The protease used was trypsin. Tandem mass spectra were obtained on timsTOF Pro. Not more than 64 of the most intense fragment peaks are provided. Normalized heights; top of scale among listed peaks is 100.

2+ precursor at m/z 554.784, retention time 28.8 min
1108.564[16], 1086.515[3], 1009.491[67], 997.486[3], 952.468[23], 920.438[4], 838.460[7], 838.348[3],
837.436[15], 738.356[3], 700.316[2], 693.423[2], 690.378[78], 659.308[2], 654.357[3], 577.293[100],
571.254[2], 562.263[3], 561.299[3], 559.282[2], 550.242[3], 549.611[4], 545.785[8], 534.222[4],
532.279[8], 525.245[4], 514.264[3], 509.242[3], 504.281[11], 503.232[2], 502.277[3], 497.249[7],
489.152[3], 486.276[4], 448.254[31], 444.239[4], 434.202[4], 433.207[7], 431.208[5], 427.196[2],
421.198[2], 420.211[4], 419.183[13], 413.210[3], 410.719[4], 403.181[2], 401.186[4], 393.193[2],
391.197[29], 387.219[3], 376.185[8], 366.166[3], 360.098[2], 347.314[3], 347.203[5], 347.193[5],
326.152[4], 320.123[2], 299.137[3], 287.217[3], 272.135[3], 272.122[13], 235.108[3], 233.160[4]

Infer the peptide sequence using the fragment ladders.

Precursor neutral mass is 1107.553 Da (m/z 554.784, charge state 2+).

y series, C-terminal residue first, counted from water plus a proton (19.018):
y 347.203: +328.185 = an open gap
y 448.254: +101.051 = T
y 577.293: +129.039 = E
y 690.378: +113.085 = L/I
y 837.436: +147.058 = F
y 952.468: +115.032 = D
y 1009.491: +57.023 = G
How far from the last y ion to MH+? 99.07 = V

b series (read from the N-terminus; start 1.007, a proton):
b 272.122: +271.115 = a gap (could be D + R, in either order)
b 532.279: +260.157 = a gap (could be F + L/I, in either order)

The steps fix VGDFLET{328.185}, where a mass stands for residues that they leave open. Each L may be isoleucine.

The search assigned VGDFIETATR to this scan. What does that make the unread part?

- ATR: calculated 328.186, observed 328.185
Calculated mass 1107.556 Da; observed 1107.553 Da.

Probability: 0.99
Ions assigned:
- 272.12: b3
- 320.12: int(GDF)
- 347.20: y3
- 376.19: int(DFI)
- 401.19: b4-H2O
- 403.18: int(ETAT)
- 410.72: y7-NH3 2+
- 433.21: int(GDFI)
- 448.25: y4
- 504.28: a5
- 514.26: b5-H2O
- 532.28: b5
- 545.79: parent-H2O 2+
- 559.28: y5-H2O
- 577.29: y5
- 690.38: y6
- 837.44: y7
- 952.47: y8
- 1009.49: y9
- 1108.56: parent